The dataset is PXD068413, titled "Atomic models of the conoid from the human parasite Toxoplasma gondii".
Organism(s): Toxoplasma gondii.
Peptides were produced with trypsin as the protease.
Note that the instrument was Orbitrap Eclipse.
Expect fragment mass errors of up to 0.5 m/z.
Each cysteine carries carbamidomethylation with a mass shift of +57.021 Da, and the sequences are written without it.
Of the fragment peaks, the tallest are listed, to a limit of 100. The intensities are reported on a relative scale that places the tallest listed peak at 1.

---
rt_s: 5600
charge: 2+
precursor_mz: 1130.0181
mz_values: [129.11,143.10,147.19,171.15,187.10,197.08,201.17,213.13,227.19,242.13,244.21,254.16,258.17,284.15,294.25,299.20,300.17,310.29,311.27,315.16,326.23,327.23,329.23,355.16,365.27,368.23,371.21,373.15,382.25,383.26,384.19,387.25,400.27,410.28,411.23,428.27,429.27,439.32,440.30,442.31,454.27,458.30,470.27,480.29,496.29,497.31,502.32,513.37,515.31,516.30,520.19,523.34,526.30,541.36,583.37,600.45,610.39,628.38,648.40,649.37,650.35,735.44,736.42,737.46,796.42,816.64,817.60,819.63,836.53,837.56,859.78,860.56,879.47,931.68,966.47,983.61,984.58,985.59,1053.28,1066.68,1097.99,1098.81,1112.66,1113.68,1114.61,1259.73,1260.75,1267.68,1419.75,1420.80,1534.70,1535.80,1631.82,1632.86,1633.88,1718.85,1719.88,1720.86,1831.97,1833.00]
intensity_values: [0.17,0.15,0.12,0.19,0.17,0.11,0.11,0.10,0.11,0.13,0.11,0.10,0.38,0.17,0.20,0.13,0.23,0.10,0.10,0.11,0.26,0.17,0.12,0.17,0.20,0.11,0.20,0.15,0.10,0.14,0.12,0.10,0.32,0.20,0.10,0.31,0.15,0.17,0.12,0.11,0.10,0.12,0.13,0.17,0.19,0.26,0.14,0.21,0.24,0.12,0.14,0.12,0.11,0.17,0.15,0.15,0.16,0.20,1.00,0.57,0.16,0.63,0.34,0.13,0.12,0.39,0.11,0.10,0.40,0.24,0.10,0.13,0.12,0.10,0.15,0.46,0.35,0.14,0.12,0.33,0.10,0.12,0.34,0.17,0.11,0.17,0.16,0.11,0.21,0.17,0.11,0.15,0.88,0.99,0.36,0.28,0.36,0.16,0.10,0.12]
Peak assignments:
147.19  y(1) +K
294.25  y(2) +F
365.27  y(3) +A
480.29  y(4) +D
648.40  y(6) +PA
735.44  y(7) +S
836.53  y(8) +T
983.61  y(9) +F
1112.66  y(10) +E
1259.73  y(11) +F
1419.75  y(12) +C
1534.70  y(13) +D
1631.82  y(14) +P
816.64  y(14)²⁺
1718.85  y(15) +S
1831.97  y(16) +L
171.15  b(2) +GL
242.13  b(3) +A
299.20  b(4) +G
428.27  b(5) +E
541.36  b(6) +L
628.38  b(7) +S
129.11  y(1)-H2O
410.28  b(5)-H2O
523.34  b(6)-H2O
610.39  b(7)-H2O
400.27  a(5)
513.37  a(6)
600.45  a(7)
736.42  y(7) 13C
837.56  y(8) 13C
984.58  y(9) 13C
1113.68  y(10) 13C
1260.75  y(11) 13C
1420.80  y(12) 13C
1632.86  y(14) 13C
1719.88  y(15) 13C
1833.00  y(16) 13C
Best candidate: GLAGELSPDCFEFTSPADAFK
Certainty: confident, 99%
PTMs: only the fixed ones; Formula: C101H147N23O34S; Theoretical neutral mass: 2258.0202 Da; Error: +0.7 ppm; Backbone bonds with an ion: 18 of 20; Measured neutral mass: 2258.022 Da; Order not fixed by the main ion series: G1-L2, P16-A17